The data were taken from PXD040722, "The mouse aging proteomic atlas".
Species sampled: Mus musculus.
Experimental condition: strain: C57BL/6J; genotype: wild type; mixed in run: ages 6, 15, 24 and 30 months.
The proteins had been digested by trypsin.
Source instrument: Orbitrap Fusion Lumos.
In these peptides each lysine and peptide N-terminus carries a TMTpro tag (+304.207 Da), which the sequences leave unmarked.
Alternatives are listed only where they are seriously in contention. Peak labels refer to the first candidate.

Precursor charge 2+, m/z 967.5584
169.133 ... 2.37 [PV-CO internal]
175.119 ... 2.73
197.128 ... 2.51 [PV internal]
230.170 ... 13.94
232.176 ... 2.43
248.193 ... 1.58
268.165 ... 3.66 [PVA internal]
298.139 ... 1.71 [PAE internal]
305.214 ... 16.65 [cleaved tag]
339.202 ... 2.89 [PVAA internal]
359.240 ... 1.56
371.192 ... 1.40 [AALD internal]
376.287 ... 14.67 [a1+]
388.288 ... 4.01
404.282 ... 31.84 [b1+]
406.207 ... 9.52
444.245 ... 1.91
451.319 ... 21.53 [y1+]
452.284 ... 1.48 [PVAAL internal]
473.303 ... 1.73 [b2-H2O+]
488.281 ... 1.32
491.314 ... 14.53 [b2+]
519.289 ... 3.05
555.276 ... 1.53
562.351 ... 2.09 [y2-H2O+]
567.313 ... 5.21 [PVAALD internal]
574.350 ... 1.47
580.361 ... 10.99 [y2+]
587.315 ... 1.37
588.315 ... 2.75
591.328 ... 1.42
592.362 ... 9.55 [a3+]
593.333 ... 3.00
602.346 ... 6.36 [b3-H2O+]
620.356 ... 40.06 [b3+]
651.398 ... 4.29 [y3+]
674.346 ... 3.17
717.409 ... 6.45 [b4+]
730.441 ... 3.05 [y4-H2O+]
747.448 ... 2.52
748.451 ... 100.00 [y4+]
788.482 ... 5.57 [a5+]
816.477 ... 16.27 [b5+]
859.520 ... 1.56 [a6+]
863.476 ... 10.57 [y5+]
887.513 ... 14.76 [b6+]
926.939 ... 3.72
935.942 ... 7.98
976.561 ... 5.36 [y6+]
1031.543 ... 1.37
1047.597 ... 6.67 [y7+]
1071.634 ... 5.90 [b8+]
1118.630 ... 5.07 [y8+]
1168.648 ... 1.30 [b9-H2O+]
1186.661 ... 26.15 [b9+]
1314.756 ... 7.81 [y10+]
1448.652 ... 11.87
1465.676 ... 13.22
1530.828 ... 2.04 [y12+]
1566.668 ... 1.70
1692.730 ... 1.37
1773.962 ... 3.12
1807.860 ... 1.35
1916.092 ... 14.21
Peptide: VSEPVAALDPAEK (high, 99%)
Modifications: only the fixed ones
Chemical formula: C74[13C]14H146N16[15N]4O27
Calculated mass: 1933.1017 Da
Error: +0.3 ppm
Protein's organism: Mus musculus
Neutral mass: 1933.102 Da
Residues whose order the peaks leave open: none